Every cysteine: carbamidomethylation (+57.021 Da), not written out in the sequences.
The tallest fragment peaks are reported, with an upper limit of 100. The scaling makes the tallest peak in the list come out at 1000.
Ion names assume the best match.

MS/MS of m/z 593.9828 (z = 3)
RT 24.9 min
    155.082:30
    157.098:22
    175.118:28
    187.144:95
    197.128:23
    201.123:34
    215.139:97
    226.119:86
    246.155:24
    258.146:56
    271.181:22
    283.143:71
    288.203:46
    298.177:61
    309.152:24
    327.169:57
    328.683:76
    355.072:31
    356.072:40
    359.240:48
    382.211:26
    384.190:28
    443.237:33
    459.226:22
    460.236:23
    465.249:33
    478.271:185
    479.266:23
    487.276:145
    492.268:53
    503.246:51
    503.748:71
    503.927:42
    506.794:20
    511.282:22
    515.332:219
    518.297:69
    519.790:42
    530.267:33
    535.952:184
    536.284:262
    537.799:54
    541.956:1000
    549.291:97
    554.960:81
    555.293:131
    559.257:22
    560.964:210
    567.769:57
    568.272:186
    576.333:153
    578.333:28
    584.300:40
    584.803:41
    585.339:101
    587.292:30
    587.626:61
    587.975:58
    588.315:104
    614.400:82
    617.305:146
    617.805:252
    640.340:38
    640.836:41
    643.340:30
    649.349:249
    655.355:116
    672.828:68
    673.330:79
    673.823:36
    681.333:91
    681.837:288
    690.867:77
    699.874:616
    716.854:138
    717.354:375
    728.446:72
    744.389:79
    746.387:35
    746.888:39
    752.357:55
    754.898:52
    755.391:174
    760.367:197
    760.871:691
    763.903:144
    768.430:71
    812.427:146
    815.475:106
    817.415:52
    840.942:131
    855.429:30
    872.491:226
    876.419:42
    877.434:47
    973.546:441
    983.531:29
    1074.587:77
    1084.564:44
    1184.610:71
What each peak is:
mz,ion
541.956,y14+++
699.874,y12++
649.349,y11++
560.964,y15+++
755.391,y13-NH3++
812.427,y14++
763.903,y13++
840.942,y15++
655.355,y5
588.315,parent-NH3+++
549.291,y9++
690.867,y12-H2O++
768.430,y6
1184.610,y10
283.143,internal-GPQ
518.297,y4
587.975,parent-H2O+++
327.169,internal-PQT
492.268,y8++
754.898,y13-H2O++
288.203,y2
640.836,y11-NH3++
584.803,y10-NH3++ isotope
584.300,y10-NH3++
640.340,y11-H2O++
465.249,b5-H2O
983.531,y8
578.333,b6-H2O
175.118,y1
384.190,internal-GPQT
382.211,b4
271.181,y2-NH3
157.098,b2
Top hit: VGPQTISNSQLHTELR
Chance of being right: 0.99
Elemental formula: C75H126N24O26; Precursor error: -0.5 ppm; Intensity explained: 37%; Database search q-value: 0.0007; Organism: Ferrimicrobium acidiphilum; Order taken from the database: S9-Q10, T13-E14
Likely also present: LTTGSNVGVLAR, 2+, precursor 594.34. Ions: b2 215.139, y2 246.155, y3 359.240, y5 515.332, y6 614.400, y7 728.446, y8 815.475, y10 973.546

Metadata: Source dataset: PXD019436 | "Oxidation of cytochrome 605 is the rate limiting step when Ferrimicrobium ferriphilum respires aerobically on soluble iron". Material from Ferrimicrobium acidiphilum DSM 19497 was analysed. The sample: strain: DSM 19497; material: cells. Protease: trypsin. Acquisition details: instrument Orbitrap Fusion, fragmentation HCD.